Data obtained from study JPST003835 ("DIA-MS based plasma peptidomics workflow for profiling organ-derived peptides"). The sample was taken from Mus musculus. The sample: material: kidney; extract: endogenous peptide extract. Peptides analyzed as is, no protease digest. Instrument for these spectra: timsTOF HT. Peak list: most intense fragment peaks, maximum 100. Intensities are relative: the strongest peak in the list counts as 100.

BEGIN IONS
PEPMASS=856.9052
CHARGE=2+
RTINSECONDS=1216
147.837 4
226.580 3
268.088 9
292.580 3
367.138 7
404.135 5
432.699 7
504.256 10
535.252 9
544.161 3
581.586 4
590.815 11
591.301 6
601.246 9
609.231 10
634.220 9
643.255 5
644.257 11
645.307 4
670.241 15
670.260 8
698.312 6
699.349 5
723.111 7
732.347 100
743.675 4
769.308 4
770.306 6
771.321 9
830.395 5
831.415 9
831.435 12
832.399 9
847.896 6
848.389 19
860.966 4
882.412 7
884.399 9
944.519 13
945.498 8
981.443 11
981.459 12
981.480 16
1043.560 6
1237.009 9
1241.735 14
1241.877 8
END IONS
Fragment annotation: 367.138: internal NDH | 432.699: b8-H2O^2 | 504.256: y4 | 590.815: y10^2 | 670.241: b6 | 732.347: y6 | 769.308: b7 | 831.415: y7 | 847.896: precursor-H2O^2 | 848.389: precursor-NH3^2 | 981.459: b9 | 1043.560: y9
Assignment: (ac)-SSSNDHVLVPMSQRN
Assignment confidence: strong, 90%
Chemical formula: C69H113N23O26S | Precursor error: +0.6 ppm | Taxon: Mus musculus | Measured neutral mass: 1711.796 Da | Order not fixed by the main ion series: S1-D5, P10-M11, S12-N15